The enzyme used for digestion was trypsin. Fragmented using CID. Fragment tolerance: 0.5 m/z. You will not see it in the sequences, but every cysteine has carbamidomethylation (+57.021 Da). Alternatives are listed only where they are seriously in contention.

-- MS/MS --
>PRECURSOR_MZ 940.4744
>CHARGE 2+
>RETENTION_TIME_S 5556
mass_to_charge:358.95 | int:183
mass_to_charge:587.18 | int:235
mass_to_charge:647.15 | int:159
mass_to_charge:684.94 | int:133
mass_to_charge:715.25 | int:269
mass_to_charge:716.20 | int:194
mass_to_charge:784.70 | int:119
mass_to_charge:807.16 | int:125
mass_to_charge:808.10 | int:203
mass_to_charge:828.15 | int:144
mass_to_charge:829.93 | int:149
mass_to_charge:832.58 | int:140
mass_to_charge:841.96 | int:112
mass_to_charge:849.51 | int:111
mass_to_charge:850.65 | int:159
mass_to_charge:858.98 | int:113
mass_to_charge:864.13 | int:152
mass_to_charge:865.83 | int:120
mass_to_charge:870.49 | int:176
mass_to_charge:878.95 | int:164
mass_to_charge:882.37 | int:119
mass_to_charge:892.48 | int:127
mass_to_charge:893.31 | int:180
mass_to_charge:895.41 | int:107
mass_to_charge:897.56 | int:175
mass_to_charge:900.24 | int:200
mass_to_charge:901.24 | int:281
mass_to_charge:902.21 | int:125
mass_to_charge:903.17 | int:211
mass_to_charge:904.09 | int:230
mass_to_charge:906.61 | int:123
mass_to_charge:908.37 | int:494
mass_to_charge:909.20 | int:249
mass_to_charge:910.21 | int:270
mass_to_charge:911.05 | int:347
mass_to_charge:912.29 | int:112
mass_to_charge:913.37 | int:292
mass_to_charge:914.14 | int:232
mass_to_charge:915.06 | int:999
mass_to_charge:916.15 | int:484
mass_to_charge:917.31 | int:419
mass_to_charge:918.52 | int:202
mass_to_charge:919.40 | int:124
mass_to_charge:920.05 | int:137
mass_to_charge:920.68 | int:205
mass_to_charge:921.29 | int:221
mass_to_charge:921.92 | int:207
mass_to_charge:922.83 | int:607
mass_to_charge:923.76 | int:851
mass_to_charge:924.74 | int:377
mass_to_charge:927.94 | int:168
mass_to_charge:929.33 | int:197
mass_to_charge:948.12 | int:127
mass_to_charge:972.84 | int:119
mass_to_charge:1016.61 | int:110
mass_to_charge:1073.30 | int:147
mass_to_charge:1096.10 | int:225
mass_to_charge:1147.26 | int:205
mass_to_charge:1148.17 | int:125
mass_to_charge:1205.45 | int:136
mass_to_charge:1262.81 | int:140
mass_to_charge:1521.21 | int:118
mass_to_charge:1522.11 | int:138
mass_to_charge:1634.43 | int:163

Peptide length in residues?
Length: 16 residues.

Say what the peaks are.
mz,ion
587.18,y(5)
715.25,y(6)
828.15,y(7)
915.06,y(8)
1073.30,y(10)
647.15,b(5)
807.16,b(6)
1147.26,b(10)-H2O
358.95,a(3) or y(3)
916.15,y(8) 13C
1148.17,b(10)-H2O 13C

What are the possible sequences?
(pyro)-QQFFLCSASLQDIIAR - 99%

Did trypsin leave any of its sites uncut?
None present.

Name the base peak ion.
m/z 915.06 is labelled y(8), which refers to the last 8 residues (SLQDIIAR), charge 1+.

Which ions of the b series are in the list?
b5 and b6.